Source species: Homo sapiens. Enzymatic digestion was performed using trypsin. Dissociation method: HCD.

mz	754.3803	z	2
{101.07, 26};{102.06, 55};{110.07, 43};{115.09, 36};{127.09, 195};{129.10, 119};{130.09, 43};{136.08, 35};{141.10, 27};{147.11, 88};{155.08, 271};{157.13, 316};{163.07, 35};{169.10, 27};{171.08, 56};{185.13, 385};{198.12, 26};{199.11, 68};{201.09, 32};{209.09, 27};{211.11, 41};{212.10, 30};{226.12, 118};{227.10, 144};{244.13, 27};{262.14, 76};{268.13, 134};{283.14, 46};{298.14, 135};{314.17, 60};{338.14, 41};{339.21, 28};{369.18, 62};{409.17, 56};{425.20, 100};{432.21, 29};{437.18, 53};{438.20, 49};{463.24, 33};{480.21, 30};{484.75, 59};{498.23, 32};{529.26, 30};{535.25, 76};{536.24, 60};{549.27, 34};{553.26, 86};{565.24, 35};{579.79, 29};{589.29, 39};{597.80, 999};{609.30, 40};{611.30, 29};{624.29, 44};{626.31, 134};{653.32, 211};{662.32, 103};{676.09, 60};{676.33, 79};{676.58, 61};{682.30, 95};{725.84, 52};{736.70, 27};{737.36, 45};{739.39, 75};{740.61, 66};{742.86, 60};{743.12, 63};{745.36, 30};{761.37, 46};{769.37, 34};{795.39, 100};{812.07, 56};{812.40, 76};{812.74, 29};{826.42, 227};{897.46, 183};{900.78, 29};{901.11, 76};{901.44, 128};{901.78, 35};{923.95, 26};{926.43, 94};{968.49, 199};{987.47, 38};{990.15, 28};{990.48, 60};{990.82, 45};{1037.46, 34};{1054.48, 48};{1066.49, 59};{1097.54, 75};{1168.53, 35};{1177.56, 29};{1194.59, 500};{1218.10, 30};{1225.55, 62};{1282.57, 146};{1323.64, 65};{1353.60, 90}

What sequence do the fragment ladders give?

Since the precursor at m/z 754.3803 has charge 2+, its neutral mass is 1506.746 Da.

y series, read from the C-terminus, beginning at water plus a proton (19.018):
y1 147.11: +128.09 = K
y3 463.24: +316.13 = maybe C(+57.02) + R; order not shown
y4 626.31: +163.07 = Y
y5 739.39: +113.08 = L/I
y6 826.42: +87.03 = S
y7 897.46: +71.04 = A
y8 968.49: +71.03 = A
y9 1097.54: +129.05 = E
y10 1194.59: +97.05 = P
y11 1323.64: +129.05 = E
Remainder from the last y ion to MH+: 184.11 = maybe A + L/I; order not shown

b ions in order from the N-terminus, measured from a proton (1.007):
b2 185.13: +184.12 = maybe A + L/I; order not shown
b3 314.17: +129.04 = E
b? 611.30: +297.13 = an unresolved gap
b? 769.37: +158.07 = maybe A + S, or G + T; order not shown

What the steps support is <184.12>EPEAASLY<316.13>K; they leave the rest open. L stands for leucine or isoleucine, which have the same mass.

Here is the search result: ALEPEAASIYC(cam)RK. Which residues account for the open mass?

184.12 = AL (calculated 184.121)
316.13 = C(cam)R (calculated 316.132)
Calculated mass 1506.750 Da; observed 1506.746 Da.

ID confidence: secure
Fragment ions:
mz,ion
102.06,E immonium
129.10,y1-H2O
130.09,y1-NH3
136.08,Y immonium
147.11,y1
157.13,a2
185.13,b2
199.11,int. EP-CO
201.09,int. EA
209.09,int. EP-H2O
227.10,int. EP
298.14,int. PEA
314.17,b3
369.18,int. PEAA
463.24,y3
484.75,y8++
549.27,y9++
589.29,y10-NH3++
597.80,y10++
611.30,b6
626.31,y4
653.32,y11-H2O++
662.32,y11++
739.39,y5
769.37,b8
826.42,y6
897.46,y7
968.49,y8
1097.54,y9
1177.56,y10-NH3
1194.59,y10
1323.64,y11